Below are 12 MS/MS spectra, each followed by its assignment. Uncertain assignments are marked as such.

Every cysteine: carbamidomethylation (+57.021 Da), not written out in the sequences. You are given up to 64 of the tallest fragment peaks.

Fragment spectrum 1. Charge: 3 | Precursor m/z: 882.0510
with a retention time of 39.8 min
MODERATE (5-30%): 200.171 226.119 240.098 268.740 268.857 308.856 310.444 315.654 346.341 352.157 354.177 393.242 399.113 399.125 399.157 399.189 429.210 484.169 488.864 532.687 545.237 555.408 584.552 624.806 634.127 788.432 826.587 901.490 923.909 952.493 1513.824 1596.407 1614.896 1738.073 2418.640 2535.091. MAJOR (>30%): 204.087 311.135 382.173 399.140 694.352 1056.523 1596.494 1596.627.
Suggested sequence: [-17.0265]-QQAAYYAQTS[+79.9663]PQGMPQHPPAPQGQ
Conf.: weak, 60%
Alternatives: [-17.0265]-QQAAYY[+79.9663]AQTSPQGMPQHPPAPQGQ (very weak, 25%); [-17.0265]-QQAAYYAQT[+79.9663]SPQGMPQHPPAPQGQ (very weak, 5%)
Annotated peaks under the best match:
b3+	311.14
y7+	694.35
b4+	382.17
y10+	1056.52
b2+	240.10
y4+	429.21
a4+	354.18
b5+	545.24

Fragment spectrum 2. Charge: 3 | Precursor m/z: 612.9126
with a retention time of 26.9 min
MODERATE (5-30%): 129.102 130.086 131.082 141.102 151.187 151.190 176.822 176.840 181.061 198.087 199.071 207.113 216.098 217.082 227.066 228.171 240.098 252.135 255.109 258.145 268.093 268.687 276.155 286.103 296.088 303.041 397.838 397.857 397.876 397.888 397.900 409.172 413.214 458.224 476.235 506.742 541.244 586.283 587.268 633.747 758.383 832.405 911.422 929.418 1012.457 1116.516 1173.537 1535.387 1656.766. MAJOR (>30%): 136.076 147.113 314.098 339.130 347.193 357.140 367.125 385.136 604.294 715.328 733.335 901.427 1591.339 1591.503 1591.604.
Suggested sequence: EDSAYGSQS[+79.9663]VEQEAEK
Conf.: moderate, 75%
Alternatives: EDSAYGS[+79.9663]QSVEQEAEK (very weak, 15%); EDS[+79.9663]AYGSQSVEQEAEK (very weak, 5%)
Annotated peaks under the best match:
y6+	733.34
immonium Y	136.08
b3-H2O+	314.10
y3+	347.19
y6-H2O+	715.33
y8-H3PO4+	901.43
y5+	604.29
y1+	147.11
b4-H2O+	385.14
b2-H2O+	227.07
y5-NH3+	587.27
y1-H2O+	129.10
y1-NH3+	130.09
y4+	476.24
internal-SQ-H2O	198.09
internal-SQ	216.10
y7+	832.41
y2-H2O+	258.15
y2+	276.16
y10-H3PO4+	1116.52
y11-H3PO4+	1173.54
y4-H2O+	458.22
y5-H2O+	586.28
a2+	217.08

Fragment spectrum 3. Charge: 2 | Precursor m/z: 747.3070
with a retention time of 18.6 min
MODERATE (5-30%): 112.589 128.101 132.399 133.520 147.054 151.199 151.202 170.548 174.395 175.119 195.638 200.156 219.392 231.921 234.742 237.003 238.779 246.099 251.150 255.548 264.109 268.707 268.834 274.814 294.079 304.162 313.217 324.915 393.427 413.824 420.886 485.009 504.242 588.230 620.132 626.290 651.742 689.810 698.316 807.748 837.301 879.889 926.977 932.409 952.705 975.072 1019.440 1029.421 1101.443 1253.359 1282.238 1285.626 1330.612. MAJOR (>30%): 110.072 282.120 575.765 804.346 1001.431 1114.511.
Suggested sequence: GSHIS[+79.9663]QGNEAEER
Conf.: very strong, 99%
Annotated peaks:
b3+	282.12
y9-H3PO4+	1001.43
y10-H3PO4+	1114.51
immonium H	110.07
y7+	804.35
y11-H3PO4++	626.29
b3-H2O+	264.11
y2+	304.16
prec-H3PO4++	698.32
y4+	504.24
y8+	932.41
internal-HI	251.15
y1+	175.12

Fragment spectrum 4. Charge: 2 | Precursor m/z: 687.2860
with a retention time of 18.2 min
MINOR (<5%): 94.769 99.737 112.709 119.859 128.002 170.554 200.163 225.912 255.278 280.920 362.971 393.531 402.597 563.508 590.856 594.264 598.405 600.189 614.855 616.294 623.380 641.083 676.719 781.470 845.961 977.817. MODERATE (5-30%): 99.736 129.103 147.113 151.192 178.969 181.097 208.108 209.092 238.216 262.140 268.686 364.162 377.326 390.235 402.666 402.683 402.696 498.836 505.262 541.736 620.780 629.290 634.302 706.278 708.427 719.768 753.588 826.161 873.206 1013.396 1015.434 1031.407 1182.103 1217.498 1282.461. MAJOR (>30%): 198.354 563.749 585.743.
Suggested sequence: QPSS[+79.9663]PYEDKDK
Conf.: weak, 60%
Alternatives: QPS[+79.9663]SPYEDKDK (very weak, 20%); QPSSPY[+79.9663]EDKDK (very weak, 5%)
Annotated peaks under the best match:
b2-NH3+	209.09
y2+	262.14
y1-H2O+	129.10
b2-H2O+	208.11
y1+	147.11
y4+	505.26
y3+	390.24
y5+	634.30
y5-H2O+	616.29

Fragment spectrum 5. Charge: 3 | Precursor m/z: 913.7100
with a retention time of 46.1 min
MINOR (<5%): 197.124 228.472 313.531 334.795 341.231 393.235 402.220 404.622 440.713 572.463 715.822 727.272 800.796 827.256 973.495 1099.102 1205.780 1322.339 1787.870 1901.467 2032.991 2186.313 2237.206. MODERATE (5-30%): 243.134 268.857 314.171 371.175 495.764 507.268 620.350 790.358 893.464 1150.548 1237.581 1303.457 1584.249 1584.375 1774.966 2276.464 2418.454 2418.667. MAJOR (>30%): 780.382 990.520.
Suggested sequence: LEAAGS[+79.9663]FNSDDDAESCPICLNAFR
Conf.: weak, 45%
Alternatives: LEAAGSFNS[+79.9663]DDDAESCPICLNAFR (weak, 40%)
Annotated peaks under the best match:
y8+	990.52
y6+	780.38
y9+	1150.55
y5+	620.35
y10+	1237.58
b2+	243.13
b3+	314.17
y7+	893.46
y8++	495.76
internal-CPI	371.18
y4+	507.27
y8-NH3+	973.50

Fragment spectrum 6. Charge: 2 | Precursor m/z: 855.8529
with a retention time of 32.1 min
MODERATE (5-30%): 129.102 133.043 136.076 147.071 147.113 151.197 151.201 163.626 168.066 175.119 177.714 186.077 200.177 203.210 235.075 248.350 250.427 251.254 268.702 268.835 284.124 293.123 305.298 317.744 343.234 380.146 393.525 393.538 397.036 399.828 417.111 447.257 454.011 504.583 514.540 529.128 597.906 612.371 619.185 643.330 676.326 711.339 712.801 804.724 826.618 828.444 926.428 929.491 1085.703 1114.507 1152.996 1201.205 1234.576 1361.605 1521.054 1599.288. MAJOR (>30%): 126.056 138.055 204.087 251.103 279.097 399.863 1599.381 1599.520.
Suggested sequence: DYTGCSTSESLS[+79.9663]PVK
Conf.: strong, 85%
Alternatives: DYTGCSTSES[+79.9663]LSPVK (very weak, 15%)
Annotated peaks under the best match:
a2+	251.10
b2+	279.10
y3+	343.23
y1-H2O+	129.10
y9-H3PO4+	929.49
y8-H3PO4+	828.44
y8+	926.43
y10+	1114.51
b3+	380.15
immonium C(cam)	133.04
y1+	147.11
y6-H3PO4+	612.37
immonium Y	136.08

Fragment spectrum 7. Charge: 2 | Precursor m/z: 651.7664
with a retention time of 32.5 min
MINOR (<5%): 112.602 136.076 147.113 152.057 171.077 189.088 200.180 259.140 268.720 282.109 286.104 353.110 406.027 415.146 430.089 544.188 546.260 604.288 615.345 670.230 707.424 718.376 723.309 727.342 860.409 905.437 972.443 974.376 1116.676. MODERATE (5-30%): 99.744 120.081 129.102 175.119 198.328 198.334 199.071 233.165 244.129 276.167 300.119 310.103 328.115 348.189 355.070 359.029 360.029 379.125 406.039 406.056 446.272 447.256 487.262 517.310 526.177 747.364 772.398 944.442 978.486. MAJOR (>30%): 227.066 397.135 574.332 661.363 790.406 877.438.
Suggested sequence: [+42.0106]-S[+79.9663]DTSESGAGLTR
Conf.: very strong, 99%
Annotated peaks:
y7+	661.36
y9+	877.44
b2-H3PO4+	227.07
y8+	790.41
y6+	574.33
y4+	446.27
b3-H3PO4+	328.12
y5+	517.31
y2+	276.17
y1+	175.12
y10+	978.49
y8-H2O+	772.40
y2-NH3+	259.14
internal-TS-H2O	171.08
b4-H3PO4+	415.15
internal-TS	189.09
y9-NH3+	860.41
b5-H3PO4+	544.19

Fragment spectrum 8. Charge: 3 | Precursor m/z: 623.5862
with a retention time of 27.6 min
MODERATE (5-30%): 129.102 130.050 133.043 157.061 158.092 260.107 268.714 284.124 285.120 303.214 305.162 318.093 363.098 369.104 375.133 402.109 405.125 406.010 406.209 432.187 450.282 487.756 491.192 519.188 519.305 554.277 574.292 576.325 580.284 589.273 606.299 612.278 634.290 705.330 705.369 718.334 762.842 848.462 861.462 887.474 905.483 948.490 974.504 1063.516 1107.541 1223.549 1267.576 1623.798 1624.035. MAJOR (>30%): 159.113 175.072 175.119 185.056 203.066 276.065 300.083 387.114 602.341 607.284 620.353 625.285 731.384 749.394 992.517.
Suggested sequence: DSDSVCDSGVETS[+79.9663]FRK
Conf.: strong, 95%
Annotated peaks:
a2+	175.07
b2+	203.07
y6-H3PO4+	749.39
b2-H2O+	185.06
internal-CD	276.07
y9-H3PO4+	992.52
b3-H2O+	300.08
b4-H2O+	387.11
y5-H3PO4+	620.35
y8-H3PO4+	905.48
internal-CDS	363.10
immonium C(cam)	133.04
y11-H3PO4++	634.29
b4+	405.13
y10-H3PO4+	1107.54
y4-H3PO4+	519.31
y1-H2O+	129.10
y11-H3PO4+	1267.58
b3+	318.09
y2+	303.21
y5+	718.33
internal-VCD	375.13
y10-H3PO4++	554.28
internal-VC	260.11
y7-H3PO4+	848.46
y3+	450.28

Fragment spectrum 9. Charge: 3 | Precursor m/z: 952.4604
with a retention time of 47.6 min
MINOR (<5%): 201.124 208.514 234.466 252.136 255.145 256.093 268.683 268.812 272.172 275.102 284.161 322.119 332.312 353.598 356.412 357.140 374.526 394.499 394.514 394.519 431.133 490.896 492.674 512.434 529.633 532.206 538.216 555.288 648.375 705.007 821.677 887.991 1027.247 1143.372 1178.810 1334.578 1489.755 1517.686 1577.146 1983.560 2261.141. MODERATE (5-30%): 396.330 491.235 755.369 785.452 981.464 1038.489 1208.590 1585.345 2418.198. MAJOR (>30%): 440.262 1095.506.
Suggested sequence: ADSTYGSSSLTYTLSLLGGPEAEDPAPR
Conf.: strong, 90%
Annotated peaks:
y4+	440.26
y11+	1095.51
y9+	981.46
y10+	1038.49
y12+	1208.59
y7+	755.37
y9++	491.24
y5+	555.29
b13+	1334.58
internal-SL	201.12
y2+	272.17
y22+	2261.14
y2-NH3+	255.15
b5+	538.22
b3-H2O+	256.09
b4-H2O+	357.14

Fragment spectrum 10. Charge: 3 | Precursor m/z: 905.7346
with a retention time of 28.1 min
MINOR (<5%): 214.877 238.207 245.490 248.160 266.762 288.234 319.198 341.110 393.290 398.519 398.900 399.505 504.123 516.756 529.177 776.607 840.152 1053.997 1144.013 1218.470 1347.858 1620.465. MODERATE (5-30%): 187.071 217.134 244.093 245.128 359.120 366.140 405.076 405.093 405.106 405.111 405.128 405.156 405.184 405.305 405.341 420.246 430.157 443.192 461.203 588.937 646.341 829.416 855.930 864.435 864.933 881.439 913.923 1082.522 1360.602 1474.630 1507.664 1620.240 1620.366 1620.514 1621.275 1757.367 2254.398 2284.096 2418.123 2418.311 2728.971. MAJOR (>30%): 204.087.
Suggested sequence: GEGDAPFSEPGTTSTQRPSS[+79.9663]PETATK
Conf.: weak, 55%
Alternatives: GEGDAPFSEPGTTSTQRPS[+79.9663]SPETATK (very weak, 15%); GEGDAPFSEPGTTS[+79.9663]TQRPSSPETATK (very weak, 10%)
Annotated peaks under the best match:
y6+	646.34
b3+	244.09
y4+	420.25
b2+	187.07
b5+	430.16
y17-H3PO4++	864.44
b4+	359.12
y3+	319.20
y2+	248.16
b4-H2O+	341.11

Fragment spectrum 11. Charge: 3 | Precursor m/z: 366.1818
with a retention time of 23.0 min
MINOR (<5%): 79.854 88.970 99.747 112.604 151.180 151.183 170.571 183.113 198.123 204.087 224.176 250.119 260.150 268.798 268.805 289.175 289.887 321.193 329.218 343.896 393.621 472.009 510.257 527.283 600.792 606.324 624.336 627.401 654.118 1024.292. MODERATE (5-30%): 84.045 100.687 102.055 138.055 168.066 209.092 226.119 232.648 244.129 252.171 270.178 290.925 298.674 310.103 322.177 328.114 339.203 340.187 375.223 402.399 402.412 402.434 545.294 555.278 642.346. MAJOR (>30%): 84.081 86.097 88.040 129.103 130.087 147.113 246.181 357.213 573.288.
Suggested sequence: DKLPS[+79.9663]TEVK
Conf.: strong, 85%
Alternatives: DKLPST[+79.9663]EVK (very weak, 15%)
Annotated peaks under the best match:
y1-H2O+	129.10
b3+	357.21
immonium K-NH3	84.08
y1+	147.11
a1+	88.04
y2+	246.18
y1-NH3+	130.09
immonium L/I	86.10
b2+	244.13
immonium E	102.06
b3-H2O+	339.20
y6-H3PO4+	642.35
b2-H2O+	226.12
immonium E-H2O	84.05
y5-H3PO4+	545.29
b3-NH3+	340.19
y3+	375.22
b6-H3PO4+	624.34
a3+	329.22

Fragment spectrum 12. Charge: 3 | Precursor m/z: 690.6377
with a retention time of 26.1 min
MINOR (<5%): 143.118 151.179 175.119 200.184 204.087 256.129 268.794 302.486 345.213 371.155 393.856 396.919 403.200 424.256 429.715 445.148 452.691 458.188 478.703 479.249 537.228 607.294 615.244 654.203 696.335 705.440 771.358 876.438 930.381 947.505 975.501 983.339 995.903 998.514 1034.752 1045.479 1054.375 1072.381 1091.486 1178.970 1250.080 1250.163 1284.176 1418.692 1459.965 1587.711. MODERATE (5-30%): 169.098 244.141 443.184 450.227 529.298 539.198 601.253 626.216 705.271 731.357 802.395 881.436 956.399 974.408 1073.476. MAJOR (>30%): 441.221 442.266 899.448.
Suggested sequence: RSS[+79.9663]QPS[+79.9663]PTAVPASDSPPTK
Conf.: strong, 85%
Alternatives: RS[+79.9663]SQPS[+79.9663]PTAVPASDSPPTK (very weak, 10%)
Annotated peaks under the best match:
y9+	899.45
y4+	442.27
b4-H3PO4+	441.22
y5+	529.30
y7+	731.36
b6-H3PO4+	705.27
y9++	450.23
y8+	802.40
b10-H3PO4+	1073.48
internal-PA	169.10
b9-H3PO4+	974.41
b4+	539.20
y9-H2O+	881.44
b2+	244.14
y3+	345.21
b9-H2O+	1054.38
b8-H2O+	983.34
internal-PASD	371.16
y10+	998.51
y4-H2O+	424.26
b9+	1072.38
internal-PASDS	458.19
internal-PAS	256.13

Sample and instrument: The biological source of the sample is Homo sapiens. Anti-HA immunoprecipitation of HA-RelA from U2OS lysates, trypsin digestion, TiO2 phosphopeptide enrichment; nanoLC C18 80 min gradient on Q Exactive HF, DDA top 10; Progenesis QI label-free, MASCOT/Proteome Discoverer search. Sample details: strain: U2OS expressing HA-RelA; material: HA-RelA immunoprecipitate from cell lysate; genotype: stable HA-RelA expression; extract: TiO2 phosphopeptide enrichment; medium: DMEM with 10% fetal bovine serum. The sample was digested using trypsin. Recorded with CID fragmentation (instrument: Q Exactive HF).